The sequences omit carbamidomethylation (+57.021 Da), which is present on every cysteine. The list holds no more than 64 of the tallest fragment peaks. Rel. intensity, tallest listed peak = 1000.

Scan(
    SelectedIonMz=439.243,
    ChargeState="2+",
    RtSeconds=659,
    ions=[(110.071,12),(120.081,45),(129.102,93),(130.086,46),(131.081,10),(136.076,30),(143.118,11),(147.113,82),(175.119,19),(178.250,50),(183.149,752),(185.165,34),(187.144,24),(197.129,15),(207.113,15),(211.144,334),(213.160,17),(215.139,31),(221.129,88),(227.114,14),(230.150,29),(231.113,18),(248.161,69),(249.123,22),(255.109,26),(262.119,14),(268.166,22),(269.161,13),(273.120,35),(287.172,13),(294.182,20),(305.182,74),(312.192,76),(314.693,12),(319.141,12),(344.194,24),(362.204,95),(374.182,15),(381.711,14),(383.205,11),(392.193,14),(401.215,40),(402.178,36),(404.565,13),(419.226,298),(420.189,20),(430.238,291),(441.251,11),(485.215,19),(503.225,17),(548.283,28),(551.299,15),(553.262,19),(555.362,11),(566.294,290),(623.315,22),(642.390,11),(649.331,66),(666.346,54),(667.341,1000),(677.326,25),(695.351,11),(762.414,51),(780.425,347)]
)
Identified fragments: 120.081: imm(F) | 129.102: y1-H2O | 130.086: y1-NH3 | 147.113: y1 | 221.129: a2 | 231.113: b2-H2O | 249.123: b2 | 255.109: internal-GTN-H2O | 268.166: internal-IPG | 273.120: internal-GTN | 344.194: b3-H2O | 362.204: b3 | 401.215: y4-H2O | 419.226: y4 | 430.238: p-H2O++ | 441.251: b4-H2O
What it could be:
  TFIPGTNK (90%)
Chemical formula: C40H64N10O12; Matched intensity: 25%; Organism: Homo sapiens; Residues the ladder does not order: T1-F2, G5-N7

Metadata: Sample species: Homo sapiens. Digestion protease: trypsin. Fragment spectra were generated by HCD and measured on Orbitrap Fusion Lumos.